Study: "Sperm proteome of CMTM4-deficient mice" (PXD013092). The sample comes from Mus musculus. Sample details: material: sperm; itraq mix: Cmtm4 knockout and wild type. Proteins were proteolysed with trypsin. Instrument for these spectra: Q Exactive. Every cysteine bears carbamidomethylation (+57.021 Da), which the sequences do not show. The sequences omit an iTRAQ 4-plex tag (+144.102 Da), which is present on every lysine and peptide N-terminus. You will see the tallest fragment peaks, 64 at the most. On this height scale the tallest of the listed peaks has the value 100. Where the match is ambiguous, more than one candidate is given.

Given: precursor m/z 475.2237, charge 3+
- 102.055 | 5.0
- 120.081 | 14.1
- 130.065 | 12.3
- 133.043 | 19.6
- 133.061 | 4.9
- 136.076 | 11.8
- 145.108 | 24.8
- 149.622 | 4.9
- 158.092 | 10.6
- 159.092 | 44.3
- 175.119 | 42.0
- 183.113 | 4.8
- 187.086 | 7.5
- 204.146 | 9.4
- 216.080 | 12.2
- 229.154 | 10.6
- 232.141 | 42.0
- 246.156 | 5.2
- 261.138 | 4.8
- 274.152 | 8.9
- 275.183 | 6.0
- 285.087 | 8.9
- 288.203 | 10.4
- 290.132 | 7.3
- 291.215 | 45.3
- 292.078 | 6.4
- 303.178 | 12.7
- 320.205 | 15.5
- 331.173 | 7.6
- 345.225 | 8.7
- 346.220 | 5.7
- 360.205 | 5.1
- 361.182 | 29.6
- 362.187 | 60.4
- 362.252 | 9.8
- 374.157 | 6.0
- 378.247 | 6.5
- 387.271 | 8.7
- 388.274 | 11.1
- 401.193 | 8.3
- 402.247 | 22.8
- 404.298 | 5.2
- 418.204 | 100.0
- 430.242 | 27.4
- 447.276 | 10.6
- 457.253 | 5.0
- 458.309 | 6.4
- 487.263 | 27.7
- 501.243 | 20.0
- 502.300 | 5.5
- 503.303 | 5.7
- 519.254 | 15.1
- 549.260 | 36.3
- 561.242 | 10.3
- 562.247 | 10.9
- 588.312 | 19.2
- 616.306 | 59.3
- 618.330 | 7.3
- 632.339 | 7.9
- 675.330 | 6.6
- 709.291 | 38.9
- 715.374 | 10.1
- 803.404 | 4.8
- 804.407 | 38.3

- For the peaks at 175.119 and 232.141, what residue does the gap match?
  The peaks are 57.022 apart, matching glycine (G) with residue mass 57.021.

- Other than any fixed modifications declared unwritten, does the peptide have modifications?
  None.

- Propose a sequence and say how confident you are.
  EGVGEVCMWGR (0.99)

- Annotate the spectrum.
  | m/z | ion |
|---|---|
| 102.06 | E immonium |
| 133.04 | C(cam) immonium |
| 145.11 | intact tag |
| 158.09 | y1-NH3 |
| 159.09 | W immonium |
| 175.12 | y1 |
| 232.14 | y2 |
| 246.16 | a1 |
| 274.15 | b1 |
| 303.18 | a2 |
| 331.17 | b2 |
| 401.19 | y3-NH3 |
| 402.25 | a3 |
| 430.24 | b3 |
| 487.26 | b4 |
| 549.26 | y4 |
| 588.31 | a5 |
| 616.31 | b5 |
| 709.29 | y5 |
| 715.37 | b6 |

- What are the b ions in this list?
  b1, b2, b3, b4, b5 and b6.